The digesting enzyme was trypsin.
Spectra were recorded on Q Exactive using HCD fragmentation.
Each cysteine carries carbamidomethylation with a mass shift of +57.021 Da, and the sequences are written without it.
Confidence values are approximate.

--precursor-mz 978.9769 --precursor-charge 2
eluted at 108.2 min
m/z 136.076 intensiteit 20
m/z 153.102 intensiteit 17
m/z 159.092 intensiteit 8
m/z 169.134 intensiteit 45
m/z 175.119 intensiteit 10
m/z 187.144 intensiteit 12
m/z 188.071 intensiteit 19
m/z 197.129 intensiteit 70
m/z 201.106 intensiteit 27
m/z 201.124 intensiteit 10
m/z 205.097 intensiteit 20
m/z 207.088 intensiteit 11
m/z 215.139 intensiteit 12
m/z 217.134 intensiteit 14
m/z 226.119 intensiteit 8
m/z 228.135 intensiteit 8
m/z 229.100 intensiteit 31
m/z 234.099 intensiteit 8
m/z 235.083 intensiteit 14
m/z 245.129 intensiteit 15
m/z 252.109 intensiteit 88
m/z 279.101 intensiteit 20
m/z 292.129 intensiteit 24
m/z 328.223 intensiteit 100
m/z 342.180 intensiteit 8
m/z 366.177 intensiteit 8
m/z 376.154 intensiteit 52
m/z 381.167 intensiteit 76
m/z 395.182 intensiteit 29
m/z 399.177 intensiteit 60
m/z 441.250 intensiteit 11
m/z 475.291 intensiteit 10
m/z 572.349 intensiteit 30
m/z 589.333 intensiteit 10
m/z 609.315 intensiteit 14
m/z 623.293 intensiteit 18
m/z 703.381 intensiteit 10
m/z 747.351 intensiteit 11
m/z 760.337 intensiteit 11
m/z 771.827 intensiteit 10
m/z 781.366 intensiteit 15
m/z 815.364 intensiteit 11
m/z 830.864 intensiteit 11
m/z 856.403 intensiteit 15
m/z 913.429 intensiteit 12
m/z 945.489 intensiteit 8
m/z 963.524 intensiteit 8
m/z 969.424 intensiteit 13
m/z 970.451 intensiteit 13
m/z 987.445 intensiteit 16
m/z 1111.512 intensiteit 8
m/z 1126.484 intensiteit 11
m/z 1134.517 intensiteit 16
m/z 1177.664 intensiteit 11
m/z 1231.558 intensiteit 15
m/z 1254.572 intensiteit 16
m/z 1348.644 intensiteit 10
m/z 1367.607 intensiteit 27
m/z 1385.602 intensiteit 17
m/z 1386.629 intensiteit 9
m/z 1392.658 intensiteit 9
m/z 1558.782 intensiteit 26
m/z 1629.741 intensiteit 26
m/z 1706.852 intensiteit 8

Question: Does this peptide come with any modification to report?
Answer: No, none to report.

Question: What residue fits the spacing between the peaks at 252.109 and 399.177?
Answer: With a residue mass of 147.068, phenylalanine (F) matches the gap of 147.068.

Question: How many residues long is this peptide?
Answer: A total of 17 residues.

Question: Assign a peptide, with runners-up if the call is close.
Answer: HNFPIGDESEKMPFPVI 99%

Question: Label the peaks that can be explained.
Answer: 169.134 = internal PV-CO; 197.129 = internal PV; 201.106 = internal MP-CO; 217.134 = internal FP-CO; 229.100 = internal MP; 234.099 = b2-H2O; 235.083 = b2-NH3; 245.129 = internal FP; 252.109 = b2; 328.223 = y3; 342.180 = internal PFP; 381.167 = b3-H2O; 399.177 = b3; 441.250 = internal PFPV; 475.291 = y4; 572.349 = y5; 609.315 = b5; 703.381 = y6; 781.366 = b7; 815.364 = b14²⁺; 913.429 = b16²⁺; 970.451 = precursor-NH3²⁺; 1126.484 = b10; 1254.572 = b11; 1348.644 = y12; 1367.607 = b12-H2O; 1385.602 = b12; 1558.782 = y14; 1629.741 = b14

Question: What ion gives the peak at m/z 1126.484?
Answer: The peak at m/z 1126.484 comes from b10, that is, the first 10 residues (HNFPIGDESE), charge 1+.

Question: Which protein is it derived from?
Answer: fumarate hydratase (NEMVEDRAFT_v1g237597, A7SYK1), residues 65 to 81.